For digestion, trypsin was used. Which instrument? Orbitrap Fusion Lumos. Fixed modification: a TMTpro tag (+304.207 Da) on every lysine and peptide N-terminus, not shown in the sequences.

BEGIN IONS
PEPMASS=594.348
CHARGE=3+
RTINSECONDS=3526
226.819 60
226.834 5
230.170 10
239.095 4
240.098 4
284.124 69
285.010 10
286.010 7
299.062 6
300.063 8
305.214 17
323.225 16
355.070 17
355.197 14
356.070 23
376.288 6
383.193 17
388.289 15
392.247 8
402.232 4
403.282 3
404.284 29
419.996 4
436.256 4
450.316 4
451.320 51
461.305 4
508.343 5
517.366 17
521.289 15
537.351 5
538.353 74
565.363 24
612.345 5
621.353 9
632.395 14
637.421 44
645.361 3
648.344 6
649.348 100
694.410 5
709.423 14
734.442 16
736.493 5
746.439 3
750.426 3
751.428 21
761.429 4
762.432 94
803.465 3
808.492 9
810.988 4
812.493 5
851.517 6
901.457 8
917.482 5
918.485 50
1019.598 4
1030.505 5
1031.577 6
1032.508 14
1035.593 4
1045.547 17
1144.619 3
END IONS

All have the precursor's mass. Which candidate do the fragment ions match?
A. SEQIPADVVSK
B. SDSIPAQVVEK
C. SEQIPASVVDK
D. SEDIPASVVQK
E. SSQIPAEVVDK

Option A. How many b and y ions match? 12 for A, 2 for B, 7 for C, 4 for D and 2 for E.

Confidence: 99%
Fragment assignments:
- internal-PAD, 284.12
- tag ion, 305.21
- internal-PADV, 383.19
- b1, 392.25
- y1, 451.32
- b2, 521.29
- y2, 538.35
- a3, 621.35
- y3, 637.42
- b3, 649.35
- a4, 734.44
- y4, 736.49
- b4, 762.43
- y5, 851.52
- y7, 1019.60
- b7, 1045.55
- b8, 1144.62